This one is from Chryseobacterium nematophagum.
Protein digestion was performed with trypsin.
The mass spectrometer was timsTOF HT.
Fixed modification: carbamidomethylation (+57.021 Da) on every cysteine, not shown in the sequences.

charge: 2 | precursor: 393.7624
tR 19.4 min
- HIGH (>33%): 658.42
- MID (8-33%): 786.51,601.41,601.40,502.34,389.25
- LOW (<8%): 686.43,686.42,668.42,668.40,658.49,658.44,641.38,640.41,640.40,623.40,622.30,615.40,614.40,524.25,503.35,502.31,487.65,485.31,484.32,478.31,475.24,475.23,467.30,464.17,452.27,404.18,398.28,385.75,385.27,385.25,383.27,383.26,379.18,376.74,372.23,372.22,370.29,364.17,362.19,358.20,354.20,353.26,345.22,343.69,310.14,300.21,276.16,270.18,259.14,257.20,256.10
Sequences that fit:
* KGVILTR (prob. 99%)
Monoisotopic mass: 785.5123 Da | Explained intensity: 64% | Bond coverage: 5 of 6 | Observed mass: 785.510 Da
Interpreted peaks: y6 658.42 | y4 502.34 | y3 389.25 | y5 601.40 | prec 786.51 | int. GVI 270.18 | y3-17 372.22 | prec-17^2 385.25 | y4-17 485.31 | y2-17 259.14 | y2 276.16 | b4 398.28 | y6-18 640.41 | y4-18 484.32 | a3 257.20